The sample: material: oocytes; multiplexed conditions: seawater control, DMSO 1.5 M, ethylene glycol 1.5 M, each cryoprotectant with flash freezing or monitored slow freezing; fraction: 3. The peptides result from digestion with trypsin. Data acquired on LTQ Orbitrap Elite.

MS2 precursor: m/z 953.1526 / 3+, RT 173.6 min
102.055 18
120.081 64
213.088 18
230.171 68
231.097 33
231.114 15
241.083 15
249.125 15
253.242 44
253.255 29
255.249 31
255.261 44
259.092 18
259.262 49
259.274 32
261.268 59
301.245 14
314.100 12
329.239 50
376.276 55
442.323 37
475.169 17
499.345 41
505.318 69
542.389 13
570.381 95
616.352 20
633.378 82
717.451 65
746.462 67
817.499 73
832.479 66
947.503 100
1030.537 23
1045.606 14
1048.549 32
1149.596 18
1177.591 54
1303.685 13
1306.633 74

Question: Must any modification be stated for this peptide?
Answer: Yes, list a TMT 6/10/11-plex tag on the N-terminus and a TMT 6/10/11-plex tag on K21.

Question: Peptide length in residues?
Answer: Number of residues: 21.

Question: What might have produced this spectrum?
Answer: (tmt)-VIGAFDDTEEFTEEDIALQEK(tmt), secure

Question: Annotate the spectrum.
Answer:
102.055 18 immonium E
120.081 64 immonium F
213.088 18 internal-TE-H2O
230.171 68 intact tag
231.097 33 internal-TE
231.114 15 internal-FT-H2O
241.083 15 internal-EE-H2O
249.125 15 internal-FT
253.242 44 ?
253.255 29 ?
255.249 31 ?
255.261 44 ?
259.092 18 internal-EE
259.262 49 ?
259.274 32 ?
261.268 59 ?
301.245 14 a1+
314.100 12 ?
329.239 50 b1+
376.276 55 y1+
442.323 37 b2+
475.169 17 internal-DTEE
499.345 41 b3+
505.318 69 y2+
542.389 13 a4+
570.381 95 b4+
616.352 20 y3-NH3+
633.378 82 y3+
717.451 65 b5+
746.462 67 y4+
817.499 73 y5+
832.479 66 b6+
947.503 100 b7+
1030.537 23 b8-H2O+
1045.606 14 y7+
1048.549 32 b8+
1149.596 18 a9+
1177.591 54 b9+
1303.685 13 y9+
1306.633 74 b10+

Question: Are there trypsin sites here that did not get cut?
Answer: There are none.

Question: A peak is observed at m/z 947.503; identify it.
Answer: The ion observed at m/z 947.503 is b7+. It represents the first 7 residues (VIGAFDD), charge 1+.